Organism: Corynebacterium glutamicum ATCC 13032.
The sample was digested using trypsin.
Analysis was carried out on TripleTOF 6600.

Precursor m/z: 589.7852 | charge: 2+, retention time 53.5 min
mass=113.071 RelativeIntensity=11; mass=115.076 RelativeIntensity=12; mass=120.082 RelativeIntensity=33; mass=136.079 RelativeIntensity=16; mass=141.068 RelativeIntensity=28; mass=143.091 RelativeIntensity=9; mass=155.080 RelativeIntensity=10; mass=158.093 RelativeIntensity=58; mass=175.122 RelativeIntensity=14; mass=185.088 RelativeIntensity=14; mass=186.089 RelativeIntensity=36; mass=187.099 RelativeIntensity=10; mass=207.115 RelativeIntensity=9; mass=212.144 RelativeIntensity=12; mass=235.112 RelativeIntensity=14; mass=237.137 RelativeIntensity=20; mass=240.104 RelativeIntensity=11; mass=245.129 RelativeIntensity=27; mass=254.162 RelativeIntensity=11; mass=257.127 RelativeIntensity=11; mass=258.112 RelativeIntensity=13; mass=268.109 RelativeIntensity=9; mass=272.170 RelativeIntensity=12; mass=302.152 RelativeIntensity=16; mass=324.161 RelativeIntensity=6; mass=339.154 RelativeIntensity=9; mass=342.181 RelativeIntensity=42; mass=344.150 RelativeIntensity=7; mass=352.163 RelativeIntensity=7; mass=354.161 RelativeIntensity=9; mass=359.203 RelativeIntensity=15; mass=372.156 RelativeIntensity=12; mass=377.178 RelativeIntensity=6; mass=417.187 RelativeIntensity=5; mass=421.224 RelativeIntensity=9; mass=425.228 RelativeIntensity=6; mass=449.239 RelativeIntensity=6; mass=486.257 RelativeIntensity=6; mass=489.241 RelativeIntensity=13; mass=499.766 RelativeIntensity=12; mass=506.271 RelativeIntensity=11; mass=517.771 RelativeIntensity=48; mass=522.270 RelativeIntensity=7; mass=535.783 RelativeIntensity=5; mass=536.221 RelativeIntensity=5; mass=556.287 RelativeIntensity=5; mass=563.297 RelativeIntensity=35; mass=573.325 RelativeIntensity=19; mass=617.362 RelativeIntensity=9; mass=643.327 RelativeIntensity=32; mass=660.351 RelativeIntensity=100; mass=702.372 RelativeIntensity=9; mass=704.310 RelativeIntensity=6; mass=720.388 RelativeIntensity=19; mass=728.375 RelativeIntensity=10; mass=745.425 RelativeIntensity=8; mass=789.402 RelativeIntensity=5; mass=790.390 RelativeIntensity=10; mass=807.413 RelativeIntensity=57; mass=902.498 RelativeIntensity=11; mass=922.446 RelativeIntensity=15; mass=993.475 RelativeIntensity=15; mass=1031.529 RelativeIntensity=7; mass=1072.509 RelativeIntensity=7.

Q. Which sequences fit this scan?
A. NAADFPGFPRS (0.99)

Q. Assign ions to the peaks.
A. imm(F) = 120.082, a2 = 158.093, b2 = 186.089, b3-NH3 = 240.104, y2-NH3 = 245.129, internal PR = 254.162, b3 = 257.127, internal AAD = 258.112, internal FPG = 302.152, y3-NH3 = 342.181, y3 = 359.203, b4 = 372.156, y4-NH3 = 489.241, y4 = 506.271, y5 = 563.297, y6-NH3 = 643.327, y6 = 660.351, y7-H2O = 789.402, y7-NH3 = 790.390, y7 = 807.413, y8 = 922.446, y9 = 993.475